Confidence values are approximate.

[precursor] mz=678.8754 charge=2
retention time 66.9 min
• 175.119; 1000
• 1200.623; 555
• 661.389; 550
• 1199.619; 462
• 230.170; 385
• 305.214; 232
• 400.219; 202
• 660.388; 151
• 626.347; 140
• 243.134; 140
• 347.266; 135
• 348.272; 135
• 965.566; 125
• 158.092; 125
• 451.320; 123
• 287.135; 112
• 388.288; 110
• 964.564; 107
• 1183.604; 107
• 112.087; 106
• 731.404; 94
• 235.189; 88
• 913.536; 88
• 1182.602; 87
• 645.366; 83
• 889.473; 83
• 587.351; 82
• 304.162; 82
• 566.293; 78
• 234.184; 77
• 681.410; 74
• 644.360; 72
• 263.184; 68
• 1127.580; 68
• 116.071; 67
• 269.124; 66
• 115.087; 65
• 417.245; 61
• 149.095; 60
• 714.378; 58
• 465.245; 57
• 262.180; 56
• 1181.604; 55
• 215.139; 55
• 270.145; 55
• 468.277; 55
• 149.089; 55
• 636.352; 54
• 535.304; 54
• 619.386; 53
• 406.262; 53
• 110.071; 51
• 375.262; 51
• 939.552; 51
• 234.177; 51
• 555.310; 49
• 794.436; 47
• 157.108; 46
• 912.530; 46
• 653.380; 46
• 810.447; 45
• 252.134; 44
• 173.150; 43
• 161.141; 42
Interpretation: [TMTpro]-YSAPATLSSR
Confidence: 99%
Molecular formula: C53[13C]7H98N14[15N]2O19 | Theoretical neutral mass: 1355.7370 Da | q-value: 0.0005 | From protein: PDZ and LIM domain protein 2 (PDLIM2, Q96JY6) | Position in protein: 342-351 | Taxon: Homo sapiens | Neutral mass: 1355.736 Da | Order not shown by the fragments: P4-A5, T6-S9
Marked peaks: y1 175.119, y7 731.404, y9 889.473, b1 468.277, b2 555.310, b3 626.347, b5 794.436, y1-H2O 157.108, y1-NH3 158.092, y7-NH3 714.378, int. PAT-H2O 252.134, int. PAT 270.145, R-NH3 immonium 112.087, cleaved tag 305.214

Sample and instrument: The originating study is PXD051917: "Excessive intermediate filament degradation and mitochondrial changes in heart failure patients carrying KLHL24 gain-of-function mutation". Organism of origin: Homo sapiens. Proteolysis: trypsin. Which instrument and fragmentation? Orbitrap Exploris 480 and HCD.